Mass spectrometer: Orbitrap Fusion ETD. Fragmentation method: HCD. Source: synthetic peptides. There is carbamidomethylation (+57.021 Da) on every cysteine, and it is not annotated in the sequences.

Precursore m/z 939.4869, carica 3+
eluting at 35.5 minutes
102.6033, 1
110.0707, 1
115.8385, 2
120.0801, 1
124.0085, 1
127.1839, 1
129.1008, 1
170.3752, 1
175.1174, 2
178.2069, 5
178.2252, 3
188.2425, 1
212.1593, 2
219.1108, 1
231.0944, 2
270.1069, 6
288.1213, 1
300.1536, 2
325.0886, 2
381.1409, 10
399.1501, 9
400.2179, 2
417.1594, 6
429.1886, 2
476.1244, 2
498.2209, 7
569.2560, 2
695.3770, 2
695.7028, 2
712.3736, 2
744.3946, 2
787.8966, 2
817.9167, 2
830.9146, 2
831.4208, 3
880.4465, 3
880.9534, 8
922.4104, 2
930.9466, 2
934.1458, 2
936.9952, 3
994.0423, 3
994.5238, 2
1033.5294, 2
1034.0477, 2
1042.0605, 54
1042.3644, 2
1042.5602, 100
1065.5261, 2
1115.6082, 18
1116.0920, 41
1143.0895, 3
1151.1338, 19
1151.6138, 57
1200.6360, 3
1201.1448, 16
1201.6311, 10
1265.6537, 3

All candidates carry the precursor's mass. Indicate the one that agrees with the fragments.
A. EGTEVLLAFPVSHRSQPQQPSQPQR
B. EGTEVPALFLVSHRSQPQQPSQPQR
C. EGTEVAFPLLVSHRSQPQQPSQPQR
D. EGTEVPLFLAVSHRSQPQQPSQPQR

C fits best.

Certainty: 99%
Assignments:
110.0707 → immonium H
120.0801 → immonium F
175.1174 → y1
270.1069 → b3-H2O
288.1213 → b3
300.1536 → int. EVA
399.1501 → b4-H2O
400.2179 → y3
417.1594 → b4
498.2209 → b5-H2O
569.2560 → b6-H2O
712.3736 → y6
830.9146 → y14²⁺
831.4208 → b8
880.4465 → y15²⁺
936.9952 → y16²⁺
1033.5294 → y18-NH3²⁺
1034.0477 → y18-NH3²⁺ isotope
1042.0605 → y18²⁺
1042.5602 → y18²⁺ isotope
1065.5261 → y9
1115.6082 → y19²⁺
1116.0920 → y19²⁺ isotope
1151.1338 → y20²⁺
1200.6360 → y21²⁺